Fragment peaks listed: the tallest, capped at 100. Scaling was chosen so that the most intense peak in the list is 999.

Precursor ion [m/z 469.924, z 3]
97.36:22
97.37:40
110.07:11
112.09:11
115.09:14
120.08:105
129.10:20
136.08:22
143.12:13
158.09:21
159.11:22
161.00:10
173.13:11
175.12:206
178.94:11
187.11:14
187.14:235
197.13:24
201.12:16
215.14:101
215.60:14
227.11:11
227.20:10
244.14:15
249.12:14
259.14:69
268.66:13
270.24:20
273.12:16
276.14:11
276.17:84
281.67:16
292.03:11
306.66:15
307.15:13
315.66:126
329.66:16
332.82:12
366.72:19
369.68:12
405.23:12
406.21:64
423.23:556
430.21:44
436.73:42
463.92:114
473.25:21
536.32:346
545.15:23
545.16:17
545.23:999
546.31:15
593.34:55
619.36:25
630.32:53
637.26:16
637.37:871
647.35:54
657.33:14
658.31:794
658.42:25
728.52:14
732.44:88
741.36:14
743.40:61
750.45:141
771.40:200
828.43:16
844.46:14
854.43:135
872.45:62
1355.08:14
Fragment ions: 175.12 -> y1+ +R, 276.17 -> y2+ +T, 423.23 -> y3+ +F, 536.32 -> y4+ +L, 268.66 -> y4++, 637.37 -> y5+ +T, 750.45 -> y6+ +L, 244.14 -> b2+ +SR, 430.21 -> b4+ +GE, 215.60 -> b4++, 545.23 -> b5+ +D, 273.12 -> b5++, 658.31 -> b6+ +I, 329.66 -> b6++, 771.40 -> b7+ +L, 872.45 -> b8+ +T, 436.73 -> b8++, 158.09 -> y1-NH3+, 259.14 -> y2-NH3+, 405.23 -> y3-H2O+, 406.21 -> y3-NH3+, 619.36 -> y5-H2O+, 732.44 -> y6-H2O+, 366.72 -> y6-H2O++, 227.11 -> b2-NH3+, 854.43 -> b8-H2O+, 630.32 -> a6+, 743.40 -> a7+, 463.92 -> prec-H2O+++, 187.14 -> int LT-CO, 197.13 -> int LT-H2O, 215.14 -> int LT, 249.12 -> int FT, 112.09 -> R-NH3 immonium, 120.08 -> F immonium
Ranking:
1) SRGEDILTLFTR, 0.99
Theoretical neutral mass: 1406.7518 Da
Share of listed intensity explained: 88%
Bond coverage: 9 of 11
Protein match: Two component, sigma54 specific, transcriptional regulator, Fis family (Pden_2964, A1B6A4)
Protein positions: 302-313
Species: Paracoccus denitrificans

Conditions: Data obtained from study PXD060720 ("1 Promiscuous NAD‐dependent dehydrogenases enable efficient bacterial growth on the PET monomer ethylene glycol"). Sample source (organism): Paracoccus denitrificans SD1. Recorded for this sample: material: cells. Proteins were digested with trypsin. Which instrument and fragmentation? Orbitrap Exploris 480 and HCD.